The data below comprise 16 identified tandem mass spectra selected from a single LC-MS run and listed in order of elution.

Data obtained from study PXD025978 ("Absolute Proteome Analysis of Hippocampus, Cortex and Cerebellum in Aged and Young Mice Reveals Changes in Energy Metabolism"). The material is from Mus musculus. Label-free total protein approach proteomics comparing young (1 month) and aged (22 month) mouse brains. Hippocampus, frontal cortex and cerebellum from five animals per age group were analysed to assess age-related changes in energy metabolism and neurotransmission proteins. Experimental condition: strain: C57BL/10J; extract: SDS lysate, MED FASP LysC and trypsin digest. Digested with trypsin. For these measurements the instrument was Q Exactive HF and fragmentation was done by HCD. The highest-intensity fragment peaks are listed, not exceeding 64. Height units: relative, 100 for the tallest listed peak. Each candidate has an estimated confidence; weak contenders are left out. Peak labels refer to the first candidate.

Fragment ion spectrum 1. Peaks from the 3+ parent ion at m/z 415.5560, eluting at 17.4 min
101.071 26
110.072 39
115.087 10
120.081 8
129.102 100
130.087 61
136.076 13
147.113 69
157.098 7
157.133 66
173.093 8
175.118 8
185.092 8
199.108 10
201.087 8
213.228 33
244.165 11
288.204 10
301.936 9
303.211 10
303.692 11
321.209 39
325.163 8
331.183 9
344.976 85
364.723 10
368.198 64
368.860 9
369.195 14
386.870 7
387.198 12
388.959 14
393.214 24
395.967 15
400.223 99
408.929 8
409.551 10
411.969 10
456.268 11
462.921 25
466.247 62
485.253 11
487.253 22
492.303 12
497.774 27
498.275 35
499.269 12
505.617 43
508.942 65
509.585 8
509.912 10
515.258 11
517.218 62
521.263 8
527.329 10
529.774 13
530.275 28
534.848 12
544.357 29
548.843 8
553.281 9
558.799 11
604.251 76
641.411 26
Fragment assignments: {"y1": 147.11, "y2": 303.21, "y4": 544.36, "y5": 641.41, "y5^2+": 321.21, "y6^2+": 364.72, "b4": 517.22, "b5": 604.25, "y1-H2O": 129.10, "y1-NH3": 130.09, "y4-NH3": 527.33, "prec-H2O^3+": 409.55, "Imm-Q": 101.07}
Peptide call: NRMDSPQIRK (99%)
PTMs: none | Theoretical neutral mass: 1243.6455 Da | Precursor error: +0.5 ppm | Explained intensity: 33% | Species: Mus musculus

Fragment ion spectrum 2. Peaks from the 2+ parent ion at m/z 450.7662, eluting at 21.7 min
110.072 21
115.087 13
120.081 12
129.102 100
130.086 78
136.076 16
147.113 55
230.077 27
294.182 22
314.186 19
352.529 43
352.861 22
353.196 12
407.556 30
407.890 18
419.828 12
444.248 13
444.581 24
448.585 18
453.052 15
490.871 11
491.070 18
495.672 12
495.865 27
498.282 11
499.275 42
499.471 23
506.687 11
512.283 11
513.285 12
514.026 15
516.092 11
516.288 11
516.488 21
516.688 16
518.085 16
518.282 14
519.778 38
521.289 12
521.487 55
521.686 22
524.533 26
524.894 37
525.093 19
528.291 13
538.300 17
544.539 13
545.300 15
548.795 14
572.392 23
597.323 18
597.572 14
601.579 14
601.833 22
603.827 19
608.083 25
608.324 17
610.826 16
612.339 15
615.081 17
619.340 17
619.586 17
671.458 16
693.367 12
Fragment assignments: {"y1": 147.11, "y5": 572.39, "y6": 671.46, "b2": 230.08, "y1-H2O": 129.10, "y1-NH3": 130.09}
Peptide call: DNVVRVAK (90%)
PTMs: none | Theoretical neutral mass: 899.5189 Da | Precursor error: -1.1 ppm | Explained intensity: 21% | Species: Mus musculus

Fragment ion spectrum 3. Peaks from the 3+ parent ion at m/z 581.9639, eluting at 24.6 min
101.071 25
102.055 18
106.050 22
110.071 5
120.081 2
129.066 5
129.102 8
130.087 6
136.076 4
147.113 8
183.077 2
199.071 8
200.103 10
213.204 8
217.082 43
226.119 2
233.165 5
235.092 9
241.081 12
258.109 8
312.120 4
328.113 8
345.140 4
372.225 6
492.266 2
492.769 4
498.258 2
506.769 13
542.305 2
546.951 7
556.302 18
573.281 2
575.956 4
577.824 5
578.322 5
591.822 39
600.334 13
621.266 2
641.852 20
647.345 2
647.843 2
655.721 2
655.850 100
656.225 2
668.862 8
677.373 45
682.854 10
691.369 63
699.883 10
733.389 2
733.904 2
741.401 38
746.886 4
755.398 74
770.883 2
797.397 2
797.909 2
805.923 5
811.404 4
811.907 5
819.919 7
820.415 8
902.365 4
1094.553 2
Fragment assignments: {"y1": 106.05, "y2": 235.09, "b9^2+": 506.77, "b10^2+": 556.30, "b11^2+": 591.82, "b12^2+": 655.85, "b13^2+": 691.37, "b14^2+": 755.40, "b15^2+": 819.92, "y2-H2O": 217.08, "y3-H2O": 345.14, "b9-NH3^2+": 498.26, "b13-NH3^2+": 682.85, "b14-NH3^2+": 746.89, "b15-NH3^2+": 811.40, "prec-H2O^3+": 575.96, "internal AQ": 200.10, "internal QE": 258.11, "Imm-Q": 101.07, "Imm-E": 102.06, "b15-NH3^2+ M+1": 811.91, "b15^2+ M+1": 820.42}
Peptide call: GNLRRTGQEVAQAQES (90%)
PTMs: none | Theoretical neutral mass: 1742.8660 Da | Precursor error: +2.2 ppm | Explained intensity: 64% | Species: Mus musculus

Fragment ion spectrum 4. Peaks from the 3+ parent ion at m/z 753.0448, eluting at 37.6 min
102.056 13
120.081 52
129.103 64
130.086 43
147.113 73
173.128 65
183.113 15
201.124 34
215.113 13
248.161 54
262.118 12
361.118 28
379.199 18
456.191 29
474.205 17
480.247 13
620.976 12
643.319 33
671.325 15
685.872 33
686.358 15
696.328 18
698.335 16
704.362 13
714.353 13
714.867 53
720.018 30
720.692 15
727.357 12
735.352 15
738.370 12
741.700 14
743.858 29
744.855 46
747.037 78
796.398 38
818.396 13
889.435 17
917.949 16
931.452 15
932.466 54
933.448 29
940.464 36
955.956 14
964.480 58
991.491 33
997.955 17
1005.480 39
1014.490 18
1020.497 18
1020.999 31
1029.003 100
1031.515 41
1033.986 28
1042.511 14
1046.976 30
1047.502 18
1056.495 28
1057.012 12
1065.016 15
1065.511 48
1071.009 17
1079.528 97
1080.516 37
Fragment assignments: {"y1": 147.11, "y2": 248.16, "y3": 379.20, "y4": 480.25, "y7": 931.45, "y15^2+": 964.48, "y15^3+": 643.32, "y16^2+": 1029.00, "y17^2+": 1079.53, "y17^3+": 720.02, "b2": 201.12, "b13^2+": 796.40, "b14^2+": 889.44, "b16^2+": 1005.48, "y1-H2O": 129.10, "y1-NH3": 130.09, "y15-NH3^2+": 955.96, "y16-NH3^2+": 1020.50, "y17-NH3^2+": 1071.01, "b2-H2O": 183.11, "b17-NH3^2+": 1047.50, "a2": 173.13, "prec-H2O^3+": 747.04, "Imm-E": 102.06, "y16-NH3^2+ M+1": 1021.00}
Peptide call: VTEGQQERLERQHWTMTK (99%)
PTMs: none | Theoretical neutral mass: 2256.1069 Da | Precursor error: +2.5 ppm | Explained intensity: 51% | Species: Mus musculus

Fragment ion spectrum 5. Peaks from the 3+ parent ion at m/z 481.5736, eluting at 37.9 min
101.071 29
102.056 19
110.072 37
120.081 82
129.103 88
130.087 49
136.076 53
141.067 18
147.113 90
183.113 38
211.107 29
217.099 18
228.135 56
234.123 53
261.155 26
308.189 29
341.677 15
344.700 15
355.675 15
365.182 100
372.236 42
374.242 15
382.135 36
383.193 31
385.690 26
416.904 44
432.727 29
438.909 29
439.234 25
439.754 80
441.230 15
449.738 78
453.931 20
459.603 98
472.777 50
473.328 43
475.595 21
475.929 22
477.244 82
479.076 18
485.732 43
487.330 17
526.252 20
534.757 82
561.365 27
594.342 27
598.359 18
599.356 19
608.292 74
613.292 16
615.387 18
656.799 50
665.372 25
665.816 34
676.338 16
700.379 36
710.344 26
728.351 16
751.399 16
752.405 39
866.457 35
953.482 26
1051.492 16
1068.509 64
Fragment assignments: {"y1": 147.11, "y4": 594.34, "y5": 665.37, "y6": 752.41, "y7": 866.46, "y8": 953.48, "y8^2+": 477.24, "y9": 1068.51, "y9^2+": 534.76, "y10^2+": 608.29, "b2": 228.14, "y1-H2O": 129.10, "y1-NH3": 130.09, "y11-NH3^2+": 656.80, "b2-NH3": 211.11, "Imm-Q": 101.07, "Imm-F": 120.08, "Imm-Y": 136.08}
Peptide call: INFDSNSAYRQK (99%)
PTMs: none | Theoretical neutral mass: 1441.6950 Da | Precursor error: +2.8 ppm | Explained intensity: 40% | Species: Mus musculus

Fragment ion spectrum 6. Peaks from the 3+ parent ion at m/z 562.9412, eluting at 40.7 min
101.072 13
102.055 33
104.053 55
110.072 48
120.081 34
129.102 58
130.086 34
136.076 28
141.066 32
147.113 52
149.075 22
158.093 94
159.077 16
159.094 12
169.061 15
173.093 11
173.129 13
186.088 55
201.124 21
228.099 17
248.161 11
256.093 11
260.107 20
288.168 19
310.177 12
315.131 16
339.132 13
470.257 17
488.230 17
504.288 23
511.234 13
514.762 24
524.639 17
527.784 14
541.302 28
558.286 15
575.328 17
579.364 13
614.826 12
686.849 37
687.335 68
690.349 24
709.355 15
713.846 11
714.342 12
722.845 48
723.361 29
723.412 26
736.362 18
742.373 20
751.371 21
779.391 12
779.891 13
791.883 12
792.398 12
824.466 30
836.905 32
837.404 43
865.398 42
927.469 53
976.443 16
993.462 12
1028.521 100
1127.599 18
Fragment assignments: {"y1": 147.11, "y2": 310.18, "y4": 579.36, "y6": 723.41, "y7": 824.47, "y8": 927.47, "y9": 1028.52, "y9^2+": 514.76, "y10": 1127.60, "y11^2+": 614.83, "y13^2+": 686.85, "y14^2+": 751.37, "b2": 186.09, "b3": 315.13, "y1-H2O": 129.10, "y1-NH3": 130.09, "y14-H2O^2+": 742.37, "b2-NH3": 169.06, "a2": 158.09, "Imm-E": 102.06, "Imm-Y": 136.08, "a2 M+1": 159.09}
Peptide call: NAEGSTVTCTGSIRYK (99%)
PTMs: none | Theoretical neutral mass: 1685.8043 Da | Precursor error: -1.5 ppm | Explained intensity: 45% | Species: Mus musculus

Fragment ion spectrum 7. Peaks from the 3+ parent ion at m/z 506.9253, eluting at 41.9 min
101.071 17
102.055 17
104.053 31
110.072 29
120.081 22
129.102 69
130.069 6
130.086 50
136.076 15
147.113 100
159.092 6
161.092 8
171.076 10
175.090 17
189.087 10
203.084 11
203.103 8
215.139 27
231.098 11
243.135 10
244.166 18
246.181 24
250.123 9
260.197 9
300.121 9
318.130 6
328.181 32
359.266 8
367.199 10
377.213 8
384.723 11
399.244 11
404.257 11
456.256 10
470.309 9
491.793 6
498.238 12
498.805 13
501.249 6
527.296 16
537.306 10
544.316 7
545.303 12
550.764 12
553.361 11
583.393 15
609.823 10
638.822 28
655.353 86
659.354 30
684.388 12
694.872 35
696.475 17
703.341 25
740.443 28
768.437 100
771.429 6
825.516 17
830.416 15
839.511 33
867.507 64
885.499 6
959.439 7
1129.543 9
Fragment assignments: {"y1": 147.11, "y2": 250.12, "y11^2+": 638.82, "y12^2+": 703.34, "b2": 243.14, "y1-H2O": 129.10, "y1-NH3": 130.09, "a2": 215.14, "prec-NH3^3+": 501.25, "Imm-Q": 101.07, "Imm-E": 102.06}
Peptide call: IEDEVTRQVAQCK (90%)
PTMs: none | Theoretical neutral mass: 1517.7508 Da | Precursor error: +2.2 ppm | Explained intensity: 27% | Species: Mus musculus

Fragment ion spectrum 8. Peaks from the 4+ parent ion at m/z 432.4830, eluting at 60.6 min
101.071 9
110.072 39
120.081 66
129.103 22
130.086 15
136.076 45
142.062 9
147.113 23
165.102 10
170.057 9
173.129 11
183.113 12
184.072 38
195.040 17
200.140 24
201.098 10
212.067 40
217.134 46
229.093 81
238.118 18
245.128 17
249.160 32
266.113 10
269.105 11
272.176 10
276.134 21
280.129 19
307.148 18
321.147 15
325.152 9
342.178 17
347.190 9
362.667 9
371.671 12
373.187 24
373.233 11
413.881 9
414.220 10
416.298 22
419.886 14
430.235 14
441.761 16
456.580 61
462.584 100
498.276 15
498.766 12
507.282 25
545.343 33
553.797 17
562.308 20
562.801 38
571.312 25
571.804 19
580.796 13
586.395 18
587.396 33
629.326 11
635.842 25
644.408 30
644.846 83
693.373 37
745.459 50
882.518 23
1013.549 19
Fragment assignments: {"y1": 147.11, "y3": 416.30, "y4": 545.34, "y5": 644.41, "y6": 745.46, "y6^2+": 373.23, "y6^3+": 249.16, "y7": 882.52, "y7^2+": 441.76, "y8": 1013.55, "y8^2+": 507.28, "y9^2+": 571.31, "y10^2+": 644.85, "y10^3+": 430.24, "y11^2+": 693.37, "y11^3+": 462.58, "y11^4+": 347.19, "b2": 229.09, "b3": 342.18, "y1-H2O": 129.10, "y1-NH3": 130.09, "y3-NH3^2+": 200.14, "y8-H2O^2+": 498.28, "y8-NH3^2+": 498.77, "y9-H2O^2+": 562.31, "y9-NH3^2+": 562.80, "y10-H2O^2+": 635.84, "b2-NH3": 212.07, "b3-NH3": 325.15, "a2": 201.10, "internal PF-CO": 217.13, "internal PF": 245.13, "internal MH": 269.11, "internal FQ": 276.13, "internal PFQ": 373.19, "Imm-Q": 101.07, "Imm-H": 110.07, "Imm-F": 120.08}
Peptide call: NNIPFQMHTVELRK (99%)
PTMs: none | Theoretical neutral mass: 1725.8985 Da | Precursor error: +2.6 ppm | Explained intensity: 70% | Species: Mus musculus

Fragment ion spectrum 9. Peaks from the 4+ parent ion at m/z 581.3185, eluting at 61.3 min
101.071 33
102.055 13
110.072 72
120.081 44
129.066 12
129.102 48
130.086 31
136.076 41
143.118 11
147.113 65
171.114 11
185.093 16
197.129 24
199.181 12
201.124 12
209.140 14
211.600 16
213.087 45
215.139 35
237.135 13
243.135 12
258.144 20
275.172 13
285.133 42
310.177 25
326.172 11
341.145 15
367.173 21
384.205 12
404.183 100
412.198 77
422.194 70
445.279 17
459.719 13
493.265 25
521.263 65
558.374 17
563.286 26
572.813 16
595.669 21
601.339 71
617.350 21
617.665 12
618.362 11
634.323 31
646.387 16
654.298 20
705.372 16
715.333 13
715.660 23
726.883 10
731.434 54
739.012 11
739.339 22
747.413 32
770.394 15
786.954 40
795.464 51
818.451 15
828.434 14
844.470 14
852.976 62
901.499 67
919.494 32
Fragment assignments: {"y1": 147.11, "y2": 310.18, "y10^2+": 646.39, "y12^2+": 731.43, "y13^2+": 795.46, "y14^2+": 852.98, "y15^2+": 901.50, "y15^3+": 601.34, "b2": 285.13, "b3": 422.19, "b3^2+": 211.60, "b4": 521.26, "b6^2+": 367.17, "b8^2+": 459.72, "y1-H2O": 129.10, "y1-NH3": 130.09, "y13-NH3^2+": 786.95, "y14-NH3^2+": 844.47, "b3-H2O": 404.18, "b6-H2O": 715.33, "a4": 493.27, "internal GI-CO": 143.12, "internal GI": 171.11, "internal PD-CO": 185.09, "internal VP": 197.13, "internal HV-CO": 209.14, "internal PD": 213.09, "internal HV": 237.14, "internal PDQ": 341.15, "internal FHV": 384.21, "Imm-Q": 101.07, "Imm-H": 110.07, "Imm-F": 120.08, "Imm-Y": 136.08}
Peptide call: HFHVPDQGINIYRKPPIYK (99%)
PTMs: none | Theoretical neutral mass: 2321.2433 Da | Precursor error: +0.7 ppm | Explained intensity: 68% | Species: Mus musculus

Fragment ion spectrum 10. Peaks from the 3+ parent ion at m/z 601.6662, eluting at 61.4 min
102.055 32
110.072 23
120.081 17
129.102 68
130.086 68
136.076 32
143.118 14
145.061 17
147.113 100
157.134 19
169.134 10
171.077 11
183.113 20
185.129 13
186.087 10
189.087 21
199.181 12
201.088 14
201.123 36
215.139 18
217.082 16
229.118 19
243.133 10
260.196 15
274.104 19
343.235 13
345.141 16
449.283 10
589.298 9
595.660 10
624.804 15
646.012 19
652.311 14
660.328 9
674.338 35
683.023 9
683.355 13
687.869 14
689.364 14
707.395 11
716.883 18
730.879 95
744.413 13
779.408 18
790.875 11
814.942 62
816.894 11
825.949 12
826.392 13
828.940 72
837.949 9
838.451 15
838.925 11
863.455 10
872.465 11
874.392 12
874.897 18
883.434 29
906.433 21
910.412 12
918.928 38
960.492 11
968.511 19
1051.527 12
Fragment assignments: {"y1": 147.11, "y3": 343.24, "y8^2+": 449.28, "b8": 906.43, "b11^2+": 624.80, "b12^2+": 674.34, "b13^2+": 730.88, "b14^2+": 779.41, "b15^2+": 828.94, "y1-H2O": 129.10, "y1-NH3": 130.09, "prec-H2O^3+": 595.66, "Imm-E": 102.06, "Imm-F": 120.08}
Peptide call: ATVRFSEDADRVLPVK (90%)
PTMs: none | Theoretical neutral mass: 1801.9686 Da | Precursor error: +4.5 ppm | Explained intensity: 41% | Species: Mus musculus

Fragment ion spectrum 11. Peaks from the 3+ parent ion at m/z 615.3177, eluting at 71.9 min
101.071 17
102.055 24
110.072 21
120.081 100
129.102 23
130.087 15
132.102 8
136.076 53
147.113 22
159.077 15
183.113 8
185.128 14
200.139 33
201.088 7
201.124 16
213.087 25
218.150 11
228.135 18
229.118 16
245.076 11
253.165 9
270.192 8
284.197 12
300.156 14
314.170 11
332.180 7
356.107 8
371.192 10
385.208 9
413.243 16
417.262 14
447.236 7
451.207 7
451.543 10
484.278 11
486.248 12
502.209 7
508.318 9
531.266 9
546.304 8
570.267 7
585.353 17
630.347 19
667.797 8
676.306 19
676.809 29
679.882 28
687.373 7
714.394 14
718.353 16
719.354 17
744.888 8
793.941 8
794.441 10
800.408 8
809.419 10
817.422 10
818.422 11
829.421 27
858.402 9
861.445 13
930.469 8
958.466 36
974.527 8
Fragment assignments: {"y1": 147.11, "y3": 417.26, "y4": 546.30, "y7": 861.45, "y8": 974.53, "y12^2+": 687.37, "b2": 228.14, "y1-H2O": 129.10, "y1-NH3": 130.09, "y14-NH3^2+": 800.41, "a2": 200.14, "Imm-Q": 101.07, "Imm-E": 102.06}
Peptide call: NLENGTLQLSDLERNK (90%)
PTMs: none | Theoretical neutral mass: 1842.9436 Da | Precursor error: -6.7 ppm | Explained intensity: 21% | Species: Mus musculus

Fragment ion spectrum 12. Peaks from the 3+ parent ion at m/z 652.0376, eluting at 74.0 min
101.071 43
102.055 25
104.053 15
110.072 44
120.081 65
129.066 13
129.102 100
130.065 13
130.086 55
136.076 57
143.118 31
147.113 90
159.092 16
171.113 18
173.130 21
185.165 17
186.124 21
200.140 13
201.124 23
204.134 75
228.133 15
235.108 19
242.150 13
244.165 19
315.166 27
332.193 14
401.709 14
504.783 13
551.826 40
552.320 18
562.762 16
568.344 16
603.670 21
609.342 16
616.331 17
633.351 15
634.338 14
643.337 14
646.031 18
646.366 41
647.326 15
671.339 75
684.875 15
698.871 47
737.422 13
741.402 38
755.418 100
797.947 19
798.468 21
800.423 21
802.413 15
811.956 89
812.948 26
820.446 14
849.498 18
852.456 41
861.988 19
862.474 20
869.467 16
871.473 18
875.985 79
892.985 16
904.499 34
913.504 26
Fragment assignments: {"y1": 147.11, "y2": 204.13, "y3": 332.19, "y10^2+": 551.83, "y11^2+": 609.34, "b2": 129.07, "b8": 852.46, "b9^2+": 504.78, "b13^2+": 698.87, "b14^2+": 755.42, "b15^2+": 811.96, "b16^2+": 875.99, "b17^2+": 904.50, "y1-H2O": 129.10, "y1-NH3": 130.09, "y2-H2O": 186.12, "y3-NH3": 315.17, "a2": 101.07, "prec-H2O^3+": 646.03, "internal LQ": 242.15, "Imm-E": 102.06, "prec-H2O^3+ M+1": 646.37}
Peptide call: GAPERILDRCATILLQGK (99%)
PTMs: none | Theoretical neutral mass: 1953.0830 Da | Precursor error: +4.1 ppm | Explained intensity: 52% | Species: Mus musculus

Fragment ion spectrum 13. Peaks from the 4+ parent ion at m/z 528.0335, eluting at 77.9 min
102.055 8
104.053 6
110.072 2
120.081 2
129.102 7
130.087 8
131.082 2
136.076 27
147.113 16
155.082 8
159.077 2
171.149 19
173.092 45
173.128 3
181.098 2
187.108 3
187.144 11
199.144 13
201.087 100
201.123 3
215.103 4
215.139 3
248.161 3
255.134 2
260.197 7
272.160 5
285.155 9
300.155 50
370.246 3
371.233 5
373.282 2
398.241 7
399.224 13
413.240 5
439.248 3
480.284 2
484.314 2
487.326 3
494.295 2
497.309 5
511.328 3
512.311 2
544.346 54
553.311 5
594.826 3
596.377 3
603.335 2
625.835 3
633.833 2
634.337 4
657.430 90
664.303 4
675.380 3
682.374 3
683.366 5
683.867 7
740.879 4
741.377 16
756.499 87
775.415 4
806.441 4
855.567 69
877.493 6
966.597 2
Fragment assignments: {"y1": 147.11, "y7": 877.49, "y7^2+": 439.25, "y10^2+": 603.34, "b5": 553.31, "b7": 741.38, "y1-H2O": 129.10, "y1-NH3": 130.09, "y3-H2O": 371.23, "y5-NH3": 675.38, "y10-NH3^2+": 594.83, "Imm-E": 102.06, "Imm-M": 104.05, "Imm-F": 120.08, "Imm-Y": 136.08}
Peptide call: ALRPDMGYNTLANFRIEK (90%)
PTMs: none | Theoretical neutral mass: 2108.0837 Da | Precursor error: +10.0 ppm | Explained intensity: 14%
Likely also present: AEVVLGNIIK/2 at m/z 528.33, with b2 201.09, y2 260.20, b3 300.16, y3 373.28, b4 399.22, y4 487.33, b5 512.31, y5 544.35, y6 657.43, y7 756.50, y8 855.57

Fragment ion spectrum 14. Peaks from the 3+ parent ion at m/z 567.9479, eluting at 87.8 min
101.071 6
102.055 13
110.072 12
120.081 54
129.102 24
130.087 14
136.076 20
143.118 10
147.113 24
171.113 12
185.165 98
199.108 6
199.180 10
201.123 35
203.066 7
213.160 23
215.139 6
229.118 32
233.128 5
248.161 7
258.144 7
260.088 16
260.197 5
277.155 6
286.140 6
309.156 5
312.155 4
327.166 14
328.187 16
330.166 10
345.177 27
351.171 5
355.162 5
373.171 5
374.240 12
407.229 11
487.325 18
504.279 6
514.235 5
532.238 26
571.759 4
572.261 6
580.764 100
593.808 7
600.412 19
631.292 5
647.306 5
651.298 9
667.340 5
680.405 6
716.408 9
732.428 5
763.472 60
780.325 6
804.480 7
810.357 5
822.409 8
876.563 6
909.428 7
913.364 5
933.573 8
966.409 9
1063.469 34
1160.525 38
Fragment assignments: {"y1": 147.11, "y2": 248.16, "y3": 351.17, "y4": 514.24, "y5": 651.30, "y7": 966.41, "y8": 1063.47, "y8^2+": 532.24, "y9": 1160.53, "y9^2+": 580.76, "y10^2+": 631.29, "b2": 213.16, "b3": 328.19, "y1-H2O": 129.10, "y1-NH3": 130.09, "y9-H2O^2+": 571.76, "b11-H2O^2+": 667.34, "a2": 185.17, "internal TP-CO": 171.11, "internal TP": 199.11, "internal ID-CO": 201.12, "internal LT": 215.14, "internal ID": 229.12, "internal DLT-H2O": 312.16, "internal DLT": 330.17, "internal PPWEHY": 810.36, "Imm-E": 102.06, "Imm-H": 110.07, "Imm-Y": 136.08, "y9-H2O^2+ M+1": 572.26}
Peptide call: VIDLTPPWEHYCTK (99%)
PTMs: none | Theoretical neutral mass: 1700.8232 Da | Precursor error: -0.8 ppm | Explained intensity: 61% | Species: Mus musculus
Likely also present: SDGIYIINLK/2 at m/z 568.32, with b2 203.07, b3 260.09, y2 260.20, b4 373.17, y3 374.24, y4 487.33, y5 600.41, y6 763.47, y7 876.56, y8 933.57

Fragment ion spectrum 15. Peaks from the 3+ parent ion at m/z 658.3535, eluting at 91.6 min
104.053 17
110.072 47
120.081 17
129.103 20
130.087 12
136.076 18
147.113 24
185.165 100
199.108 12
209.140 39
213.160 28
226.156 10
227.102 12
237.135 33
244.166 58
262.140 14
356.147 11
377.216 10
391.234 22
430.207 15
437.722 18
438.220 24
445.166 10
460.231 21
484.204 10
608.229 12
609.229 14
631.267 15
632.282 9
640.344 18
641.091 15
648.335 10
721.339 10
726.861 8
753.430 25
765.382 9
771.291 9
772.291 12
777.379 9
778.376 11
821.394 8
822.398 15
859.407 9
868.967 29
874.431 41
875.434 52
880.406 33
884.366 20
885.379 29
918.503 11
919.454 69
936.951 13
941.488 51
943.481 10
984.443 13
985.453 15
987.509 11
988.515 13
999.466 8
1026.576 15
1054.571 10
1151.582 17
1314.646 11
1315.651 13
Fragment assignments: {"y1": 147.11, "y2": 262.14, "y15^2+": 868.97, "y16^2+": 918.50, "b2": 237.14, "y1-H2O": 129.10, "y1-NH3": 130.09, "a2": 209.14, "Imm-M": 104.05, "Imm-H": 110.07, "Imm-Y": 136.08}
Peptide call: HVYLVTELMRGGELLDK (90%)
PTMs: none | Theoretical neutral mass: 1972.0452 Da | Precursor error: -3.3 ppm | Explained intensity: 20% | Species: Mus musculus
Likely also present: VLGFCHYYLPEEQFPK/3 at m/z 657.32, with b2 213.16, y2 244.17, y3 391.23, y5 648.34, y6 777.38, y7 874.43, y8 987.51

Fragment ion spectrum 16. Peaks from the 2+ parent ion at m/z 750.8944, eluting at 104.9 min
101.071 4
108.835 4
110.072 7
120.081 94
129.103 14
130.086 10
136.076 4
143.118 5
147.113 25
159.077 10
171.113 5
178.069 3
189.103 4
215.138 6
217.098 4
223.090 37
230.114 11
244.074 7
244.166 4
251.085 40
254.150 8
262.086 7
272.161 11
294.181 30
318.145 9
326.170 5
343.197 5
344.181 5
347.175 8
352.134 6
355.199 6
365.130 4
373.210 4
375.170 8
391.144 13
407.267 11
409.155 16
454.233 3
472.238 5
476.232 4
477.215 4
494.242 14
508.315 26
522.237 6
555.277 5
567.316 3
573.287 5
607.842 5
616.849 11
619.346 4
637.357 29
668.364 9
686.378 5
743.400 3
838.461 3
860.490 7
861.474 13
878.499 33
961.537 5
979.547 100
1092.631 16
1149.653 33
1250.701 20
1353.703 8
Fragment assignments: {"y1": 147.11, "y2": 294.18, "y3": 407.27, "y4": 508.32, "y5": 637.36, "y7": 878.50, "y8": 979.55, "y9": 1092.63, "y10": 1149.65, "y11": 1250.70, "y12": 1353.70, "b2": 251.09, "b3": 352.13, "b4": 409.16, "b5": 522.24, "y1-H2O": 129.10, "y1-NH3": 130.09, "y5-H2O": 619.35, "y7-H2O": 860.49, "y7-NH3": 861.47, "y8-H2O": 961.54, "y11-H2O^2+": 616.85, "b4-H2O": 391.14, "a2": 223.09, "a5": 494.24, "internal GL-CO": 143.12, "internal TG": 159.08, "internal GL": 171.11, "internal LT": 215.14, "internal TQ": 230.11, "internal CTG-H2O": 244.07, "internal TGL-H2O": 254.15, "internal CTG": 262.09, "internal TGL": 272.16, "internal IET-H2O": 326.17, "internal LTQ": 343.20, "internal IET": 344.18, "internal TGLT": 373.21, "internal CTGL": 375.17, "internal TQIE": 472.24, "Imm-Q": 101.07, "Imm-F": 120.08}
Peptide call: FCTGLTQIETLFK (99%)
PTMs: none | Theoretical neutral mass: 1499.7694 Da | Precursor error: +3.2 ppm | Explained intensity: 87% | Species: Mus musculus